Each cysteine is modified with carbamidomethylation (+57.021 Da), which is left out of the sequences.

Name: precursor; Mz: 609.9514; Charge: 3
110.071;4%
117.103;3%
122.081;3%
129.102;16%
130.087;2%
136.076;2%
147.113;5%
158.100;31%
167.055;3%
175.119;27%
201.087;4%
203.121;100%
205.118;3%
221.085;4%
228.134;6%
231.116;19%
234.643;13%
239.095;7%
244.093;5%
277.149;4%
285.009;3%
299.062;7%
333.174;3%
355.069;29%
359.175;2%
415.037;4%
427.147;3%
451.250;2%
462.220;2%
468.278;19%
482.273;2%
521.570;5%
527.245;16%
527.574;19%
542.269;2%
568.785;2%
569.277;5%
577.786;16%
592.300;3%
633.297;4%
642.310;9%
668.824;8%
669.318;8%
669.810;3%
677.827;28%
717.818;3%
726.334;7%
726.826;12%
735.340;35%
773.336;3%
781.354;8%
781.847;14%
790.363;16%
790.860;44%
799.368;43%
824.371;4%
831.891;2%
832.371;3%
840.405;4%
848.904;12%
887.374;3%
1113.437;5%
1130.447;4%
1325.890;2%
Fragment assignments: 175.119 y1+ | 468.278 y3+ | 234.643 y3++ | 542.269 y8++ | 577.786 y9++ | 642.310 y10++ | 677.827 y11++ | 735.340 y12++ | 799.368 y13++ | 848.904 y14++ | 231.116 b2+ | 359.175 b3+ | 451.250 y3-NH3+ | 824.371 y6-NH3+ | 568.785 y9-H2O++ | 569.277 y9-NH3++ | 633.297 y10-H2O++ | 668.824 y11-H2O++ | 669.318 y11-NH3++ | 726.334 y12-H2O++ | 726.826 y12-NH3++ | 790.363 y13-H2O++ | 790.860 y13-NH3++ | 203.121 a2+ | 201.087 internal AE | 228.134 internal VQ | 244.093 internal QD | 110.071 imm. H
Candidate: MVQDAEANKEEDHRR
Probability: 0.99
Explained intensity: 66%; Bond coverage: 9 of 14; Observed mass: 1826.832 Da; Residues whose order the peaks leave open: N8-D12, H13-R14

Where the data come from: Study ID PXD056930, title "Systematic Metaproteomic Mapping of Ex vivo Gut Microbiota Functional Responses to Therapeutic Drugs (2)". Recorded for this sample: organism: human gut metagenome; material: feces (ex vivo cultured gut microbiota). Enzyme used for proteolysis: trypsin. Tandem mass spectra were obtained on Orbitrap Exploris 480 by means of HCD fragmentation.